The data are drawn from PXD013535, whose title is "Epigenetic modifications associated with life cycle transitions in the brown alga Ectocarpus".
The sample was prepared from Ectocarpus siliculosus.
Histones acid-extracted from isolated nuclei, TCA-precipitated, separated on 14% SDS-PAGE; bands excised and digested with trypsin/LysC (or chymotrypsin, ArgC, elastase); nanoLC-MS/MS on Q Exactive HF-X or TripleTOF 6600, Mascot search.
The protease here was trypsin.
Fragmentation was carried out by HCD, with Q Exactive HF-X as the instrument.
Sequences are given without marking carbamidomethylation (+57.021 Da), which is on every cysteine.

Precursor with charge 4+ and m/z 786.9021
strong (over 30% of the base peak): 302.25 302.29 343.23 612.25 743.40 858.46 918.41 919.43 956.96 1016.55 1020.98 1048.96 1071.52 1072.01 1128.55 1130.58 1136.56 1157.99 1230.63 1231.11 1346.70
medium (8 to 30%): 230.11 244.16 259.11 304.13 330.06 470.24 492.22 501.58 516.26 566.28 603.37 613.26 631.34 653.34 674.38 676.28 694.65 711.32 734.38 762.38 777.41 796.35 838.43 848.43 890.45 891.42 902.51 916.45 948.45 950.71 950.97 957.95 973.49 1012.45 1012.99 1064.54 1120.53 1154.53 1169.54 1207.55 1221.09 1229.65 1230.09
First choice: TAMLAVVGFLTQENWHPLYN(+0.98)GGLSSNPVK
Estimated confidence: 90%
Modifications: deamidation on N20; Molecular formula: C143H218N36O42S; Calculated mass: 3143.5750 Da; Bond coverage: 12 of 28; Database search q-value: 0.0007; From protein: Light harvesting complex protein (LHCP23, D7G8V9); Protein's organism: Ectocarpus siliculosus; Observed mass: 3143.579 Da
Peak identities: b3 304.13 | y3 343.23 | b5-H2O 470.24 | y6 631.34 | b8 743.40 | y9 858.46 | y17-NH3++ 948.45 | y17++ 956.96 | y10 973.49 | y18++ 1020.98 | y19++ 1071.52 | y11 1136.56 | y22-H2O++ 1221.09 | y22++ 1230.09 | y13 1346.70